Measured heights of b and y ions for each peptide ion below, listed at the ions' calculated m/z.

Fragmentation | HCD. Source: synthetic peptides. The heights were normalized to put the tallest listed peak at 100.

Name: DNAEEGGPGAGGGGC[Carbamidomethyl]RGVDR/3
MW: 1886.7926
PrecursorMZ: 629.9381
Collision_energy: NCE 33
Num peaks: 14
175.119 14 y1
230.077 42 b2
301.114 17 b3
430.157 5 b4
467.220 2 y9 2+
495.730 12 y10 2+
531.249 4 y11 2+
559.760 4 y12 2+
608.286 31 y13 2+
636.797 24 y14 2+
665.307 100 y15 2+
729.829 68 y16 2+
794.350 45 y17 2+
829.869 26 y18 2+

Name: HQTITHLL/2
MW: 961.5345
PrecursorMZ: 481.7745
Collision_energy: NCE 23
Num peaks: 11
132.102 22 y1
245.186 11 y2
266.125 19 b2
359.685 98 b6 2+
382.245 8 y3
416.227 100 b7 2+
581.304 10 b5
596.377 6 y5
697.424 27 y6
718.363 30 b6
825.483 13 y7

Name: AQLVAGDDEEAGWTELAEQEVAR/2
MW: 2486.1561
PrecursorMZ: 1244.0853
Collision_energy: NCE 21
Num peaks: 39
175.119 34 y1
200.103 18 b2
246.156 32 y2
313.187 54 b3
345.224 20 y3
412.255 46 b4
474.267 26 y4
483.293 36 b5
540.314 11 b6
602.326 30 y5
655.341 14 b7
731.368 53 y6
770.368 14 b8
802.405 64 y7
899.411 19 b9
915.489 33 y8
1002.943 4 y18 2+
1028.453 29 b10
1038.461 25 y19 2+
1044.532 35 y9
1087.995 27 y20 2+
1099.490 43 b11
1144.537 33 y21 2+
1145.580 100 y10
1156.512 20 b12
1208.567 4 y22 2+
1331.659 21 y11
1342.591 44 b13
1388.680 71 y12
1443.639 10 b14
1459.718 36 y13
1572.681 12 b15
1588.760 19 y14
1685.765 21 b16
1717.803 11 y15
1756.802 19 b17
1832.830 9 y16
1885.845 12 b18
1947.857 8 y17